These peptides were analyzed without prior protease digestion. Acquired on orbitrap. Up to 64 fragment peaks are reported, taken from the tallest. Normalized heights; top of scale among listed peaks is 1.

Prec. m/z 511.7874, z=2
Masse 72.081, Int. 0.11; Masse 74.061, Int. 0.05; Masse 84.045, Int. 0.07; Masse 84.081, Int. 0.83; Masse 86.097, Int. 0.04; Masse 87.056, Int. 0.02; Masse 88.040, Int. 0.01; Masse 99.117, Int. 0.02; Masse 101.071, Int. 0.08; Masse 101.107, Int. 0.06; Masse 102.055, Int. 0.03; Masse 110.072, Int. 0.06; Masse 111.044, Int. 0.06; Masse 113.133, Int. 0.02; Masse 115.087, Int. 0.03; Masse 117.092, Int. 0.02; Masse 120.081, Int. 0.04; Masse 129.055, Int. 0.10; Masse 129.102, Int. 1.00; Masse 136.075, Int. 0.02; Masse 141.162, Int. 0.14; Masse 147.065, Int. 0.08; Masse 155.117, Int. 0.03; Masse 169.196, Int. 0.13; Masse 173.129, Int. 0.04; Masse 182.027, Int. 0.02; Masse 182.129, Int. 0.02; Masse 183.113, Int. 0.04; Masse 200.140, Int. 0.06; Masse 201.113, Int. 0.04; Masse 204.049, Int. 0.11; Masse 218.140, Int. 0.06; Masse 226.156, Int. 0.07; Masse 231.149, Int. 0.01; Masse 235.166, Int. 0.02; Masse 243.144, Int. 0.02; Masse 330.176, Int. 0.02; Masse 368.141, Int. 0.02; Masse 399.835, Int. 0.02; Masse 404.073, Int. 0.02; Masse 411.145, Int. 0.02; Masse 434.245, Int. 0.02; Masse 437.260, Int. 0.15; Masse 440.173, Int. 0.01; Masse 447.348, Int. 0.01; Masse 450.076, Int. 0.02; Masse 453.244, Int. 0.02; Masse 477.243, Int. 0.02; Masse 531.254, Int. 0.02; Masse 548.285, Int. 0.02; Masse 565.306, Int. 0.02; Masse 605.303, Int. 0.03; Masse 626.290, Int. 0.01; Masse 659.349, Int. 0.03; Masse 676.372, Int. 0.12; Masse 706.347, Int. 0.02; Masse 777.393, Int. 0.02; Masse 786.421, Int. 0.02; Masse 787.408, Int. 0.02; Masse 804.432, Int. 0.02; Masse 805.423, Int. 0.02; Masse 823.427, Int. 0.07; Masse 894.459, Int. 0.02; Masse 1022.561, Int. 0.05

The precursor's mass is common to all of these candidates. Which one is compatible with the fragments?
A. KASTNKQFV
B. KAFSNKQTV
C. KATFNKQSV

KAFSNKQTV, listed as B.

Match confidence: 0.99
What each peak is:
imm. V 72.08
imm. T 74.06
imm. Q-NH3 84.05
imm. K-NH3 84.08
imm. N 87.06
imm. Q 101.07
a1 101.11
imm. F 120.08
b2-H2O 182.13
b2-NH3 183.11
b2 200.14
b3-NH3 330.18
b4 434.25
b8^2+ 453.24
b5-NH3 531.25
b5 548.29
b6-NH3 659.35
b6 676.37
b7-H2O 786.42
b7-NH3 787.41
b7 804.43
y7-H2O 805.42
y7 823.43
y8 894.46
precursor 1022.56